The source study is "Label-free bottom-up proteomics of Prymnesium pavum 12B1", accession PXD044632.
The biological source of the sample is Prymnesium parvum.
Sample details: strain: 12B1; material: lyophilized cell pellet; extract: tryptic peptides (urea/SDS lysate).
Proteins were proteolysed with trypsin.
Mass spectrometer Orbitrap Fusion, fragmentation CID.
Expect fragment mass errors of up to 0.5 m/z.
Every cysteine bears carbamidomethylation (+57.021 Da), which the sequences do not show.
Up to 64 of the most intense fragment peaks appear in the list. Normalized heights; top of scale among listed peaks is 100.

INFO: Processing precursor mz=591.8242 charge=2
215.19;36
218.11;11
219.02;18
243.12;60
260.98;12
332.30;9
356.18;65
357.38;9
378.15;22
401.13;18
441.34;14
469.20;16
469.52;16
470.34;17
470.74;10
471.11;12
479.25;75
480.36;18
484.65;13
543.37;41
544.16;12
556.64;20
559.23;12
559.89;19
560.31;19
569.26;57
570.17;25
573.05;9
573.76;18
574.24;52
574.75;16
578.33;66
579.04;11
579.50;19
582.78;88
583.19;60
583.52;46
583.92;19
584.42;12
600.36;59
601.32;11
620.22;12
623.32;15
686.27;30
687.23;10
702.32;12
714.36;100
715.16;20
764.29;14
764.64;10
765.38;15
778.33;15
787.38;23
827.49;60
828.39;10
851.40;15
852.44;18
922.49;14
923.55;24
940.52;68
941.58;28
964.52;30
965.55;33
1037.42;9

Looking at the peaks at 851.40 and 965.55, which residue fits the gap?
Observed difference: 114.15. Matching residue: asparagine (N). Residue mass: 114.04.

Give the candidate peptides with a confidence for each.
IELLNGPNNAK
Confidence in the match: very high, 99%

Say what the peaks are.
714.36 is y(7), 582.78 is parent-18^2, 940.52 is y(9), 356.18 is b(3), 827.49 is y(8), 243.12 is b(2), 600.36 is y(6), 543.37 is y(5), 215.19 is a(2), 965.55 is b(9), 941.58 is y(9)+i, 923.55 is y(9)-17, 715.16 is y(7)+i, 469.20 is b(4), 623.32 is b(6)-17, 851.40 is b(8), 441.34 is a(4), 601.32 is y(6)+i, 218.11 is y(2), 828.39 is y(8)+i, 332.30 is y(3), 357.38 is b(3)+i